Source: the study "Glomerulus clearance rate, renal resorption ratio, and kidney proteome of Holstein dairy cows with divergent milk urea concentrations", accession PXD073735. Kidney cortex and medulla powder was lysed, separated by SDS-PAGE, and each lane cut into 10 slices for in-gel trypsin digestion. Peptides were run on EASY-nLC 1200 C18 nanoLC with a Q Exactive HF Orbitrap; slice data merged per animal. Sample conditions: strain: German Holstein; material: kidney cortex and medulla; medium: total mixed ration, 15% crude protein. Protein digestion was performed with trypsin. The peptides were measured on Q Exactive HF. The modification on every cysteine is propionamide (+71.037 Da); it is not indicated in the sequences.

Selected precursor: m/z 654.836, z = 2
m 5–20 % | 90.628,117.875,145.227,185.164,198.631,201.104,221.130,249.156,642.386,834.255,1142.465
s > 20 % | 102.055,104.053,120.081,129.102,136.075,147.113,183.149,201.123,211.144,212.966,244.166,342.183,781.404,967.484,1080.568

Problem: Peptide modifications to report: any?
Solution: No, nothing to report.

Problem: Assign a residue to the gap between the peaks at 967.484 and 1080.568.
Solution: For a gap of 113.084, the match is leucine or isoleucine (L/I), with residue mass 113.084.

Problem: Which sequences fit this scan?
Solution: MPLWSSYTVPK (prob. 99%)

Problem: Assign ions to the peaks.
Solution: 104.053 imm. M, 129.102 y1-H2O+, 136.075 imm. Y, 147.113 y1+, 183.149 PL-CO internal, 201.104 a2+, 201.123 TV internal, 211.144 PL internal, 244.166 y2+, 342.183 b3+, 781.404 y7+, 967.484 y8+, 1080.568 y9+

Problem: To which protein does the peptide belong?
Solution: Ectonucleotide pyrophosphatase/phosphodiesterase family member 3 (ENPP3, P15396), residues 639 to 649.